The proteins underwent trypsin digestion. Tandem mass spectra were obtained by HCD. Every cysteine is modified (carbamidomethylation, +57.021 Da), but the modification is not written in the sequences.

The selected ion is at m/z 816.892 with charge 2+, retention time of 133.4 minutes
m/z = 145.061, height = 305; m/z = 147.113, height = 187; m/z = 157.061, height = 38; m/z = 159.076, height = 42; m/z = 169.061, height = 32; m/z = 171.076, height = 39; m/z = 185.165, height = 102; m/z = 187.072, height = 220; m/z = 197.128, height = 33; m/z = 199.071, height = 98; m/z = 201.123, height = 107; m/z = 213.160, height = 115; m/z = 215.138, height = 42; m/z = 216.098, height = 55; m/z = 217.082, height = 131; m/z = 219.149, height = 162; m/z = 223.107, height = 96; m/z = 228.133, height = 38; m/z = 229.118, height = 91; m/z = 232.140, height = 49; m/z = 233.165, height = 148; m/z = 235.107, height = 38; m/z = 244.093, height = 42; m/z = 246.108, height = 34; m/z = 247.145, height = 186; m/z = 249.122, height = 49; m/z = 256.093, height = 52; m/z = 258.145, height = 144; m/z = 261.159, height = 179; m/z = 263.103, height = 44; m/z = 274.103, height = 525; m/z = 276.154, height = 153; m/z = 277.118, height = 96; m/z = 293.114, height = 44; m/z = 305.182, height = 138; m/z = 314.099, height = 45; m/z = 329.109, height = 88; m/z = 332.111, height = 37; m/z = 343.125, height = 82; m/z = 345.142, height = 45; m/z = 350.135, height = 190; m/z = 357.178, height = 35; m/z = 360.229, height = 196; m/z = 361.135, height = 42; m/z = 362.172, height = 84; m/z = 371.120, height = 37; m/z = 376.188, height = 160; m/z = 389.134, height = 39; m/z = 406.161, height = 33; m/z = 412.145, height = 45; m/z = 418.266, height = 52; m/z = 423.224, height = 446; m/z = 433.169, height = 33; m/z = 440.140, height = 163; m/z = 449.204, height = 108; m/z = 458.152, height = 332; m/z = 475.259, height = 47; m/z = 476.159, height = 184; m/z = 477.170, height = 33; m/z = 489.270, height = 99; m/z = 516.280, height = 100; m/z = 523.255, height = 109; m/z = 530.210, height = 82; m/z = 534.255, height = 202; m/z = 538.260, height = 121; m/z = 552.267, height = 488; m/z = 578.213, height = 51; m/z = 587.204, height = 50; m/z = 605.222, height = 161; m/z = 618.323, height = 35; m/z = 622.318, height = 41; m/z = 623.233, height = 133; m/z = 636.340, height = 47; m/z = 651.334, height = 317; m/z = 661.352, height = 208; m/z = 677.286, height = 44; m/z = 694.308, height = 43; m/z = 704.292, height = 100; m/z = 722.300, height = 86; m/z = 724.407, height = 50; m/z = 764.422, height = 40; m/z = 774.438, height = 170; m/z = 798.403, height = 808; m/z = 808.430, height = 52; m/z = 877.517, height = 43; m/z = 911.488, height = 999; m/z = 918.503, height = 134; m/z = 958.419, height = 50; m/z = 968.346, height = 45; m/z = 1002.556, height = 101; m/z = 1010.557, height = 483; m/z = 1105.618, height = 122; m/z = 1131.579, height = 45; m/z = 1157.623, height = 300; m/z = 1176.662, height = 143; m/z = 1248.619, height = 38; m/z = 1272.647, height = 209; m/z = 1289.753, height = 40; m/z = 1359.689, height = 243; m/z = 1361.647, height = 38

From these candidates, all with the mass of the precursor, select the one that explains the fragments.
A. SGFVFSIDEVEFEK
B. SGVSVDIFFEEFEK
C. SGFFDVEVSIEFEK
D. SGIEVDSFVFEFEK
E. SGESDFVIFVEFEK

Best fit: E
Matched b and y ions stand at 7 for A, 5 for B, 5 for C, 7 for D and 17 for E.

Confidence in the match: 0.99
What each peak is: 145.061 b2+, 147.113 y1+, 159.076 GE-CO internal, 169.061 GE-H2O internal, 185.165 VI-CO internal, 187.072 GE internal, 199.071 ES-H2O internal, 201.123 VE-CO internal, 213.160 VI internal, 217.082 ES internal, 219.149 FV-CO internal, 229.118 VE internal, 233.165 IF-CO internal, 235.107 DF-CO internal, 246.108 a3+, 247.145 FV internal, 249.122 EF-CO internal, 256.093 b3-H2O+, 258.145 y2-H2O+, 261.159 IF internal, 263.103 DF internal, 274.103 b3+, 276.154 y2+, 277.118 EF internal, 314.099 ESD-H2O internal, 332.111 ESD internal, 343.125 b4-H2O+, 350.135 SDF internal, 360.229 FVI internal, 361.135 b4+, 362.172 DFV internal, 376.188 FVE internal, 406.161 EFE internal, 423.224 y3+, 449.204 SDFV internal, 458.152 b5-H2O+, 475.259 DFVI internal, 476.159 b5+, 489.270 IFVE internal, 523.255 FVEF internal, 534.255 y4-H2O+, 552.267 y4+, 605.222 b6-H2O+, 623.233 b6+, 651.334 y5+, 694.308 a7+, 704.292 b7-H2O+, 722.300 b7+, 798.403 y6+, 911.488 y7+, 1010.557 y8+, 1157.623 y9+, 1272.647 y10+, 1359.689 y11+